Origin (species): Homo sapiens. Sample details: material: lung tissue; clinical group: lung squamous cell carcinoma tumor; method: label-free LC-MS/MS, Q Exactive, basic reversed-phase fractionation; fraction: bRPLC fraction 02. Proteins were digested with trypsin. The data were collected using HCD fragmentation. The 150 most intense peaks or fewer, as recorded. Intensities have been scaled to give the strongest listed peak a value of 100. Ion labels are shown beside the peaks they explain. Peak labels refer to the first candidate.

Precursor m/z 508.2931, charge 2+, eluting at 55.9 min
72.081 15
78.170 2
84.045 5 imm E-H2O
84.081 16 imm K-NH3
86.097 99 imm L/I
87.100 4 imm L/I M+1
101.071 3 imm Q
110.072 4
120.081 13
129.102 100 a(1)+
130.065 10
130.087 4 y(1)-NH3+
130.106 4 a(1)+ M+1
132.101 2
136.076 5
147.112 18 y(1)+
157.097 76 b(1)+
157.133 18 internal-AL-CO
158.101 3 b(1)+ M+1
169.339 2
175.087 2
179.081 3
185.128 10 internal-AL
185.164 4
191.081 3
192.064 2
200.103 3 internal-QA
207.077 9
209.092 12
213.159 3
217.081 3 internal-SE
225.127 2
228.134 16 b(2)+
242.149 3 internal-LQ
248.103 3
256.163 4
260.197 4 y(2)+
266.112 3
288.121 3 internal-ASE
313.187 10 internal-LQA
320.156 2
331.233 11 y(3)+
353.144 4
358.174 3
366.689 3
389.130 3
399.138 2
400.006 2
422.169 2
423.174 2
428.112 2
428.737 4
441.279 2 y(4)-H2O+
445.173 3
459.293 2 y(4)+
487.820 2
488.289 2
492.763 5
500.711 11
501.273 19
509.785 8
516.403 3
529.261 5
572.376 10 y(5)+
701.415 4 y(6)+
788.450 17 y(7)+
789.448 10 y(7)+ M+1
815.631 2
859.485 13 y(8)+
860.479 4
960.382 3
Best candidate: [+43.0058]-LASELQALK
Assignment confidence: confident, 99%
Runners-up: none found
Chemical formula: C44H78N12O15 | Error: +0.7 ppm | Share of listed intensity explained: 70% | From protein: Envoplakin (EVPL, Q92817) | Species: Homo sapiens | Observed mass: 1014.572 Da | Stretches of unproven order: none